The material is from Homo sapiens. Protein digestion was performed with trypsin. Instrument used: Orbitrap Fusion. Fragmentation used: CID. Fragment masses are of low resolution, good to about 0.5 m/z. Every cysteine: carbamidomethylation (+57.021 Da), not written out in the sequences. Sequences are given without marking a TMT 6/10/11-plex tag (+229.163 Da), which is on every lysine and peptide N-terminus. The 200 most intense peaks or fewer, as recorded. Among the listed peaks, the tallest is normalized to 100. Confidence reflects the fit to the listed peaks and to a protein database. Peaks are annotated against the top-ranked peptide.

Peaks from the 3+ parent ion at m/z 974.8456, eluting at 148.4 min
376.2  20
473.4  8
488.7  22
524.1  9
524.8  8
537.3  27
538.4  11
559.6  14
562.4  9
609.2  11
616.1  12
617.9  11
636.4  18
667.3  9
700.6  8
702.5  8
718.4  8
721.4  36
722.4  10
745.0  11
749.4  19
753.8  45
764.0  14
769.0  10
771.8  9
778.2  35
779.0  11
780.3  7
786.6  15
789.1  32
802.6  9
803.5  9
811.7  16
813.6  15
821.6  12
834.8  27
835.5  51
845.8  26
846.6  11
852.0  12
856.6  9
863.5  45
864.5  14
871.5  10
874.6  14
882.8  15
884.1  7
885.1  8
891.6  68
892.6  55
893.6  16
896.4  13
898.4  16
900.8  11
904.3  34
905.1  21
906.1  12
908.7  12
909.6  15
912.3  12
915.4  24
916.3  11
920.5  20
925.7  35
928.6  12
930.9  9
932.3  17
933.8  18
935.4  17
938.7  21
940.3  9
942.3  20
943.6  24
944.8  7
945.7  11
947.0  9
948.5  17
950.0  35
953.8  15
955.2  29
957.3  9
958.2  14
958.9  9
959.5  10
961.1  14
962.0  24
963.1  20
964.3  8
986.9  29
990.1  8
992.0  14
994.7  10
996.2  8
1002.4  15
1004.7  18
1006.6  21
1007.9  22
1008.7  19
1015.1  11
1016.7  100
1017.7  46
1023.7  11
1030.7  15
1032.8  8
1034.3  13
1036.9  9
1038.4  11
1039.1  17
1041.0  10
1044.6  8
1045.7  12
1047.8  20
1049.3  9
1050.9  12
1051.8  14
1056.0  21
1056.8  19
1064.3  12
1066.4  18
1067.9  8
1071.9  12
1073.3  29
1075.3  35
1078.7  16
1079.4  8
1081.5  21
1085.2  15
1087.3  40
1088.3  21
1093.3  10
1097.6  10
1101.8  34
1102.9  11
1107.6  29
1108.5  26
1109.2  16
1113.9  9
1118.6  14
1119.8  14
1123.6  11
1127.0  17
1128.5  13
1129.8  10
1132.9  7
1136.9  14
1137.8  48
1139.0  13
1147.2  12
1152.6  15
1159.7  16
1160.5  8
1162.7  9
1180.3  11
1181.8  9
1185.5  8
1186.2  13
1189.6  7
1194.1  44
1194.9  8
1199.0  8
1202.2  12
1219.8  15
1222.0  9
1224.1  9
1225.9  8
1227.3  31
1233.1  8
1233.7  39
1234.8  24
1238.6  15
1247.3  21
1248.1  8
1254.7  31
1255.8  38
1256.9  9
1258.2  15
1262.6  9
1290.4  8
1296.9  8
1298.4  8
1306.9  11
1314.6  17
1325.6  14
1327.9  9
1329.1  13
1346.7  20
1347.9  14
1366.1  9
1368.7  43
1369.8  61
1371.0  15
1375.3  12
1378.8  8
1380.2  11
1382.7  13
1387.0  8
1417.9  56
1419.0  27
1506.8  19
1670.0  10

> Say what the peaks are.
y5 (537.3), y7 +AI (721.4), y9 +GL (891.6), y10 +D (1006.6), y11 +T (1107.6), y12 +F (1254.7), y13 +N (1368.7), y14^2+ +H (753.8), y15^2+ +A (789.1), y18^2+ +ADL (938.7), y21^2+ +NLA (1087.3), y23^2+ +YL (1225.9), b4 (636.4), b5 +L (749.4), b6 +N (863.5), b10 (1233.7), b11 +L (1346.7), b12 +A (1417.9), b13^2+ +H (778.2), b15^2+ +NF (908.7), b17^2+ +TD (1016.7), b19^2+ +GL (1101.8), b21^2+ +AI (1194.1), y20^2+ or b8-NH3 (1030.7), y5 13C (538.4), y7 13C (722.4), b6 13C (864.5), b10 13C (1234.8), b11 13C (1347.9), b12 13C (1419.0)

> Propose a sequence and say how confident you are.
VSGYLNLAADLAHNFTDGLAIGASFR
Reliability: 99%
Other candidates: none close

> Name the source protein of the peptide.
Zinc transporter SLC39A7 (SLC39A7, Q92504), residues 317 to 342.

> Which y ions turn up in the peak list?
y5, y7, y9, y10, y11, y12, y13, y14, y15, y18, y21 and y23.